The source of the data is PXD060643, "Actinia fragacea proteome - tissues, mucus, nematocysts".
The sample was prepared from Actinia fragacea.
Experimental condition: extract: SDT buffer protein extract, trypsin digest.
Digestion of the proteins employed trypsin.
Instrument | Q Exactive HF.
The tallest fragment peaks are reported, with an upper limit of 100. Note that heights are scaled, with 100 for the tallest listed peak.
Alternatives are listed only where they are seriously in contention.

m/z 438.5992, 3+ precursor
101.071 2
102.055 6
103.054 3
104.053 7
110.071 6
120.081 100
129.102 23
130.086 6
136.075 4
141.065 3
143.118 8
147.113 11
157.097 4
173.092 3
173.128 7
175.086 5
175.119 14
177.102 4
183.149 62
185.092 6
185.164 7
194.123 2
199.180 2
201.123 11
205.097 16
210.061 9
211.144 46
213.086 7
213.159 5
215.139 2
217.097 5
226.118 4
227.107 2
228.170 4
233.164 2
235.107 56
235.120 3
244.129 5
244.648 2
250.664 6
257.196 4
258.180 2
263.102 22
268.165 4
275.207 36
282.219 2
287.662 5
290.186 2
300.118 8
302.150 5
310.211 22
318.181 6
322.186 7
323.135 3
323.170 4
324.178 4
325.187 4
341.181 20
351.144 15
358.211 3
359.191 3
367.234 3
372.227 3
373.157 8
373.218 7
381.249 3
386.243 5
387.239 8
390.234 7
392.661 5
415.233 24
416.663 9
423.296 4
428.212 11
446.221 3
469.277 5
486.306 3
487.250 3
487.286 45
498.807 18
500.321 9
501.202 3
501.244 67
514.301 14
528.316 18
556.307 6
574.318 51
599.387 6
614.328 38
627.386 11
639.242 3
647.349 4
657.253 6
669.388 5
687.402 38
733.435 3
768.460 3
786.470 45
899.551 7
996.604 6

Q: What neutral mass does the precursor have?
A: A neutral mass of 1312.776 Da follows from (m/z − 1.00728) × 3.

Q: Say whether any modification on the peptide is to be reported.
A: No modification to report.

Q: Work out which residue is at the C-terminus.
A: K, that is, lysine.

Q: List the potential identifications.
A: FGIPIVISPDKK
Confidence in the match: 0.99

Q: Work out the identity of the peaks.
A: immonium F (120.081); internal IP-28 (183.149); y5 (574.318); internal IP (211.144); y4 (487.286); y7 (786.470); y6 (687.402); y2 (275.207); b4 (415.233); y1-18 (129.102); internal PIV (310.211); internal PDK (341.181); y9^2+ (498.807); b5 (528.316); b2 (205.097); internal IS (201.123); y1 (147.113); b6 (627.386); internal SPDK (428.212); a5 (500.321); internal SPD (300.118); a4 (387.239); internal PD (213.086); y8 (899.551); y3 (390.234); internal IV-28 (185.164); internal IS-28 (173.128); b3 (318.181); y9 (996.604); internal SP (185.092); y1-17 (130.086); a6 (599.387); y5-18 (556.307); internal DK (244.129); y5^2+ (287.662); internal IV (213.159); y4-18 (469.277); y6-18 (669.388); a2 (177.102); internal IPIV (423.296); y2-18 (257.196); internal SP-28 (157.097); internal GIP (268.165); y7-18 (768.460); internal GIPI (381.249); y3-18 (372.227); a3 (290.186); y2-17 (258.180)

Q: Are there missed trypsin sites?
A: 1: after K11.

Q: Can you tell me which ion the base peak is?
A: The ion observed at m/z 120.081 is immonium F. It represents the immonium ion of phenylalanine.

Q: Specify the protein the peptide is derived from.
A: Prolyl endopeptidase FAP-like isoform X1 (LOC116288625, A0A6P8HFE3, Actinia tenebrosa), residues 148 to 159.

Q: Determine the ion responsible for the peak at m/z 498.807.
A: m/z 498.807, ion y9^2+, the last 9 residues (PIVISPDKK), charge 2+.